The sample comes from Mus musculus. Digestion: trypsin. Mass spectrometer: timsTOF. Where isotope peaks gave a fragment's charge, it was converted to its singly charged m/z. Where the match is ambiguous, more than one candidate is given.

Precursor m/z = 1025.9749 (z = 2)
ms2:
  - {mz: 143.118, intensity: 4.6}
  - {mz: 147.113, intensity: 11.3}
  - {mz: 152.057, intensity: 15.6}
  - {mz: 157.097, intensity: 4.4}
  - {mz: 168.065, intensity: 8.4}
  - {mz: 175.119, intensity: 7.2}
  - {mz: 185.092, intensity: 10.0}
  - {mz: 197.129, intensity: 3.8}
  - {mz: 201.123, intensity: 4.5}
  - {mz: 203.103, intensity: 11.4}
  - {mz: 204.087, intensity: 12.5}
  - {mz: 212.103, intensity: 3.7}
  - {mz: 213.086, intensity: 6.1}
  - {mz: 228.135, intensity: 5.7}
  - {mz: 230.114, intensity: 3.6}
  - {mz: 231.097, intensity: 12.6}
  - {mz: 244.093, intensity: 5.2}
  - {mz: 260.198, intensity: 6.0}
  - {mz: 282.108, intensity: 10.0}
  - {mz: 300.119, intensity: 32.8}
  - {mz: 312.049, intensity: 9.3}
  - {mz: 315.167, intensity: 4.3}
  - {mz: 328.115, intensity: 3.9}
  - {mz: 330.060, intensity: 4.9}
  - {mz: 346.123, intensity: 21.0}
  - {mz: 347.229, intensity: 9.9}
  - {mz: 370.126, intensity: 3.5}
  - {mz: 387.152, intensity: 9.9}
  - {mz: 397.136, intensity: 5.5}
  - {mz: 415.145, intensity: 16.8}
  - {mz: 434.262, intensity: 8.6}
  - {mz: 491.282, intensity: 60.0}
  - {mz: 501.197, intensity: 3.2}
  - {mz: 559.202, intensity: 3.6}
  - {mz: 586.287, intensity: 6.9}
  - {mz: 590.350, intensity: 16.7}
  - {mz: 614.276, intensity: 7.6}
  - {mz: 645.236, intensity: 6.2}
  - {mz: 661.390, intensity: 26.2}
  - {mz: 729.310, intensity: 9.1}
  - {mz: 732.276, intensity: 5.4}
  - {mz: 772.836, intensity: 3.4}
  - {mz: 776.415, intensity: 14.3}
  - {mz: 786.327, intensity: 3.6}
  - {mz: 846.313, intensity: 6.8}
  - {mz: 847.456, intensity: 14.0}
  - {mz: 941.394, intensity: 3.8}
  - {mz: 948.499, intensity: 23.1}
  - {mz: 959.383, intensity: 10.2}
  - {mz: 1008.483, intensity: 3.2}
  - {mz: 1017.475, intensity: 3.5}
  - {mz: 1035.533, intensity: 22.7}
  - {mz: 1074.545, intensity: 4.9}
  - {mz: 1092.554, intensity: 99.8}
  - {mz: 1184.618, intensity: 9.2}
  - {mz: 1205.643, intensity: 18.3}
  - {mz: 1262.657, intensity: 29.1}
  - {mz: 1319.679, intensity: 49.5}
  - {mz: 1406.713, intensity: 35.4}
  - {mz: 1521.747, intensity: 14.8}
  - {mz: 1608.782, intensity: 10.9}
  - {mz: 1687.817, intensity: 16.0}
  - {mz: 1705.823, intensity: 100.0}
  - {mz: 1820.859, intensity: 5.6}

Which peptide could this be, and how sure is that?
TEDPSDSGGLGSTADAVGSSLK [very high, 99%]

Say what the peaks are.
147.113 y1
260.198 y2
347.229 y3
434.262 y4
491.282 y5
590.350 y6
661.390 y7
776.415 y8
847.456 y9
948.499 y10
1035.533 y11
1092.554 y12
1205.643 y13
1262.657 y14
1319.679 y15
1406.713 y16
1521.747 y17
1608.782 y18
1705.823 y19
1820.859 y20
231.097 b2
346.123 b3
645.236 b6
732.276 b7
846.313 b9
1074.545 y12-H2O
1687.817 y19-H2O
213.086 b2-H2O
328.115 b3-H2O
941.394 b10-H2O
203.103 a2
1017.475 precursor-NH3²⁺
157.097 int. VG
185.092 int. PS
201.123 int. SL
228.135 int. GGL
282.108 int. DPS-H2O
300.119 int. DPS
315.167 int. SGGL
387.152 int. PSDS
415.145 int. DPSD
501.197 int. PSDSGG

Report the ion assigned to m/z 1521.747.
What appears at m/z 1521.747 is y17, namely the last 17 residues (DSGGLGSTADAVGSSLK), charge 1+.

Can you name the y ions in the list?
y1, y2, y3, y4, y5, y6, y7, y8, y9, y10, y11, y12, y13, y14, y15, y16, y17, y18, y19 and y20.